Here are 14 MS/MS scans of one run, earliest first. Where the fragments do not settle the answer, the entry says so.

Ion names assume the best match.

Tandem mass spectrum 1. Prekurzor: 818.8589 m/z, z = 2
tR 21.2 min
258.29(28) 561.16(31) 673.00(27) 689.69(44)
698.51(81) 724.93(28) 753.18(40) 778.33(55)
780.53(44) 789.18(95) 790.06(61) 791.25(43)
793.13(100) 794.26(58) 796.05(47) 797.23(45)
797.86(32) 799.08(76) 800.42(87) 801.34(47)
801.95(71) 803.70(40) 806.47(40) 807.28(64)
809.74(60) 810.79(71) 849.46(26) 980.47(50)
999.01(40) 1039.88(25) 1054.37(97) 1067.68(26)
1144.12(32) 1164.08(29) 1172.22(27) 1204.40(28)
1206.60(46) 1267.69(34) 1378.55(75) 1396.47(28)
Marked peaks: no ion series assigned
Candidate: no reliable match
Measured neutral mass: 1635.703 Da

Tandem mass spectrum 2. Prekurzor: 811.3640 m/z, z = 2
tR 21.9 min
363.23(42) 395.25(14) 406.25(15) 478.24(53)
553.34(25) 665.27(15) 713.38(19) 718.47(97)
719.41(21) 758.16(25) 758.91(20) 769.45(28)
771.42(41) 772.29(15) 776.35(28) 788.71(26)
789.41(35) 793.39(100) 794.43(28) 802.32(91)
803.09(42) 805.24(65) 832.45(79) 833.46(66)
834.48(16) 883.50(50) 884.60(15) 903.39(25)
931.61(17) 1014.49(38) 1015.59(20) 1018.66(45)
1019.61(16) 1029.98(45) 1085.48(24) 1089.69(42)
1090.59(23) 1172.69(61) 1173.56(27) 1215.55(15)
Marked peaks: no ion series assigned
Candidate: no peptide assigned
Measured neutral mass: 1620.713 Da

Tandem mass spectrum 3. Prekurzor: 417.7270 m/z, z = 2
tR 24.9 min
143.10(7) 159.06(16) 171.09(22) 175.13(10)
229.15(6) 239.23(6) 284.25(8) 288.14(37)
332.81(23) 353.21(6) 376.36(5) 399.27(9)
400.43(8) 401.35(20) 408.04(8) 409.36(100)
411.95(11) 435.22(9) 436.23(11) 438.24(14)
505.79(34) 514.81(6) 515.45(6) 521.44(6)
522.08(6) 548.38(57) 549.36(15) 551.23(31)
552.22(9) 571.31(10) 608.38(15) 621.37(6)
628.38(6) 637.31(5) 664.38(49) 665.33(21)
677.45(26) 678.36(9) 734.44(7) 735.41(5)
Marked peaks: no ion series assigned
Candidate: not identified
Measured neutral mass: 833.439 Da

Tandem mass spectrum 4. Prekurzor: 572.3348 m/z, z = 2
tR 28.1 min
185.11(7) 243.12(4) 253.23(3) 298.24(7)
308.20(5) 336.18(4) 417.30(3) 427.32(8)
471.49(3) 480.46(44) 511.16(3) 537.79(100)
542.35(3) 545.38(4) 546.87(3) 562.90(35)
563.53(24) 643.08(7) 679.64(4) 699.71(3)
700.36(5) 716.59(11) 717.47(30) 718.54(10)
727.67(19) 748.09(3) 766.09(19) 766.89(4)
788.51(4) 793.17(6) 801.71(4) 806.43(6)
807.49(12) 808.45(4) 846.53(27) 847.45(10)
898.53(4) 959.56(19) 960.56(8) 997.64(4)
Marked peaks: no ion series assigned
Candidate: no reliable match
Measured neutral mass: 1142.655 Da

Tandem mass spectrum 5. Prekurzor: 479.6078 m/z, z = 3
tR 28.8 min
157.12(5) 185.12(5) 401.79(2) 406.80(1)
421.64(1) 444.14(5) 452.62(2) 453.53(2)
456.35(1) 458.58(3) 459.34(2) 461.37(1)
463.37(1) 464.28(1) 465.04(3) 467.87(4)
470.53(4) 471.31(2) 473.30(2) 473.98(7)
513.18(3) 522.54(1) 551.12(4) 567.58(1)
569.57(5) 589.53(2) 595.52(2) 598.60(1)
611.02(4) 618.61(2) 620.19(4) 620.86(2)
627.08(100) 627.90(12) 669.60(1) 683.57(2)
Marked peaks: 569.57 y10++, 627.08 y11++, 683.57 y12++, 185.12 b2, 157.12 a2
Candidate: AIDLDTVLIAHQK (prob. 55%)
Measured neutral mass: 1435.802 Da

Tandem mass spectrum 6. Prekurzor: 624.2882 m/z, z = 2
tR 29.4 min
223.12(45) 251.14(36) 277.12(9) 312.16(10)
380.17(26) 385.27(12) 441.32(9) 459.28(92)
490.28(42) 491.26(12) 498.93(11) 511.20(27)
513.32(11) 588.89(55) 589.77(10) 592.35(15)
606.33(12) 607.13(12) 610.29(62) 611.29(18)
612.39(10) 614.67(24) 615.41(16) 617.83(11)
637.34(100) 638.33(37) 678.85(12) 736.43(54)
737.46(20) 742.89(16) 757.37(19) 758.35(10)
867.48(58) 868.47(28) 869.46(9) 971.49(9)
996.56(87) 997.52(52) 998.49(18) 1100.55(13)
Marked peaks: no ion series assigned
Candidate: unidentified
Measured neutral mass: 1246.562 Da

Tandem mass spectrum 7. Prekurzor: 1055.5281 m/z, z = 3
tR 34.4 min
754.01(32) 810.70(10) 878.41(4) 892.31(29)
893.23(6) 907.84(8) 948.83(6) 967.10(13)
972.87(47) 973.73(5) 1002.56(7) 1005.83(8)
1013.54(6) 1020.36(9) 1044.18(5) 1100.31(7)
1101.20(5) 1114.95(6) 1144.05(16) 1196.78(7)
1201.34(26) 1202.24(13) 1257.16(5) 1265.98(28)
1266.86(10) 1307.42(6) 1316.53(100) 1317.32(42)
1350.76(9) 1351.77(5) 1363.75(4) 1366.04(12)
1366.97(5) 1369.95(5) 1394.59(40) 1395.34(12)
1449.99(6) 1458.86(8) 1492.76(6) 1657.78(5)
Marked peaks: no ion series assigned
Candidate: not identified
Measured neutral mass: 3163.562 Da

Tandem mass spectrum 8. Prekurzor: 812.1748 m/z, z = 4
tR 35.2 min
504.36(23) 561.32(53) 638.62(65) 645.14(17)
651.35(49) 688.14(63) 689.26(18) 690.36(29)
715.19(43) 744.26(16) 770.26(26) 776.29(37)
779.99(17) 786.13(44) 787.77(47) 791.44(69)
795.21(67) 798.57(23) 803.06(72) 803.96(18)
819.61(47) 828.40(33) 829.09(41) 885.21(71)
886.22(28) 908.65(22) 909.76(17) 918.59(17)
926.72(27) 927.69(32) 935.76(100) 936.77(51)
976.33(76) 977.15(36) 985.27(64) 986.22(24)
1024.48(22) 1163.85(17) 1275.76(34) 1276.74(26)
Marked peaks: no ion series assigned
Candidate: no peptide assigned
Measured neutral mass: 3244.670 Da

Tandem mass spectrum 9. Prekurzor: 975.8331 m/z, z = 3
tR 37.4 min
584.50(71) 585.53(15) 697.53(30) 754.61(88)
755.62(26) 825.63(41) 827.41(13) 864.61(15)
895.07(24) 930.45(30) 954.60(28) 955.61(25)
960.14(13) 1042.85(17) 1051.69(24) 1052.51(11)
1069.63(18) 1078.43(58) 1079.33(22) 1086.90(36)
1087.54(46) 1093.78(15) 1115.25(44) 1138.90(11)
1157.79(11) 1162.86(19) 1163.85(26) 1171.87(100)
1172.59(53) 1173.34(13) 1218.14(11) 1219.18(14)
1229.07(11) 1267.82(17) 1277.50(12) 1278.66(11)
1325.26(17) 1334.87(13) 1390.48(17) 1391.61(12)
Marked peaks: no ion series assigned
Candidate: no peptide assigned
Measured neutral mass: 2924.477 Da

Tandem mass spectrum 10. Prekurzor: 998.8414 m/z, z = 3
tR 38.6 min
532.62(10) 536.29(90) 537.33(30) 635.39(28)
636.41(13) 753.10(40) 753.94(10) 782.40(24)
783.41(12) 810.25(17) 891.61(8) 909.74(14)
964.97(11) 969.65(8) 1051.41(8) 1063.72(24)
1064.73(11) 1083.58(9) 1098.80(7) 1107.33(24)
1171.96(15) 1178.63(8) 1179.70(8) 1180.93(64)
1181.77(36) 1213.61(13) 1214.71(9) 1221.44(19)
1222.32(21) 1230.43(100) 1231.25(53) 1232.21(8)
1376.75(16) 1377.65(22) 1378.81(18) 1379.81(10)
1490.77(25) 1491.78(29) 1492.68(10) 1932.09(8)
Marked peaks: no ion series assigned
Candidate: unassigned
Measured neutral mass: 2993.502 Da

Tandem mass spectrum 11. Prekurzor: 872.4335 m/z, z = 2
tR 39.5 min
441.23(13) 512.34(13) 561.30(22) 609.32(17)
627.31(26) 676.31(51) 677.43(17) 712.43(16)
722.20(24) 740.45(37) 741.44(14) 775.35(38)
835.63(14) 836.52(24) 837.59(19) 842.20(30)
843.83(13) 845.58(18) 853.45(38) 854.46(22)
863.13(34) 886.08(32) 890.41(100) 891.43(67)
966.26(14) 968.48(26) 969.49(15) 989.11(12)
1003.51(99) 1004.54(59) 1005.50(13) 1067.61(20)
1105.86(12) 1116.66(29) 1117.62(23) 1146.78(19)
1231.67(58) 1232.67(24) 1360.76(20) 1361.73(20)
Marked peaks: no ion series assigned
Candidate: no confident match
Measured neutral mass: 1742.852 Da

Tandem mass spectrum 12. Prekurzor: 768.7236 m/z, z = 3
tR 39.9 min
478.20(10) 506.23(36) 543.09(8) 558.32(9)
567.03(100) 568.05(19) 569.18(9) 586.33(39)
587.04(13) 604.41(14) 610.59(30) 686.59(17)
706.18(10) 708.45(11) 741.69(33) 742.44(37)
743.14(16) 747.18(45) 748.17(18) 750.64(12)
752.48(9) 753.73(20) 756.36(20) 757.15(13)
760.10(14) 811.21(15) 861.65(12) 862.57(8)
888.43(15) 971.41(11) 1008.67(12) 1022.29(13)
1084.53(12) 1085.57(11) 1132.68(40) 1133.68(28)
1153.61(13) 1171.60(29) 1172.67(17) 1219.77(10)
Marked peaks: no ion series assigned
Candidate: no reliable match
Measured neutral mass: 2303.149 Da

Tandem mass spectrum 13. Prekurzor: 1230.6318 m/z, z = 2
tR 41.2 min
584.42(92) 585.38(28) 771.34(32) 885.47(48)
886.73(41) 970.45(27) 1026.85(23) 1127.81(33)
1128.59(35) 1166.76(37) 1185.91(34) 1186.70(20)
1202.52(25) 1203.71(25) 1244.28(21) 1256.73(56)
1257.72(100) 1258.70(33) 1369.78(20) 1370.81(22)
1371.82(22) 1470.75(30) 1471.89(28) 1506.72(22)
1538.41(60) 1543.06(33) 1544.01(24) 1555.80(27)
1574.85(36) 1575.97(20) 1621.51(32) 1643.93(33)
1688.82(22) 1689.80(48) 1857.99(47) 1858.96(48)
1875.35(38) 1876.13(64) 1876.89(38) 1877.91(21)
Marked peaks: no ion series assigned
Candidate: no peptide assigned
Measured neutral mass: 2459.249 Da

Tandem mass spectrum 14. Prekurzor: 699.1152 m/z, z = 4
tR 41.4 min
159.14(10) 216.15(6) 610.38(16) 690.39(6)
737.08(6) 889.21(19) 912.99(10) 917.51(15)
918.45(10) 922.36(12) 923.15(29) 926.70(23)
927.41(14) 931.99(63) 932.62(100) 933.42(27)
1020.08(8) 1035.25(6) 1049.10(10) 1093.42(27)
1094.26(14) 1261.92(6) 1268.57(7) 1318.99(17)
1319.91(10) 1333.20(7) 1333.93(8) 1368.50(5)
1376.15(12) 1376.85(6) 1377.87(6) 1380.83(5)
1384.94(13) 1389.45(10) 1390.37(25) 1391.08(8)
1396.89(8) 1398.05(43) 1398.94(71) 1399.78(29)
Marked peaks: no ion series assigned
Candidate: no confident match
Measured neutral mass: 2792.432 Da

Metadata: Species sampled: Eubacterium limosum. Peptides were produced with trypsin as the protease. Mass spectrometer used: Orbitrap Fusion. Fragments were measured at unit resolution, so match them within 0.5 m/z.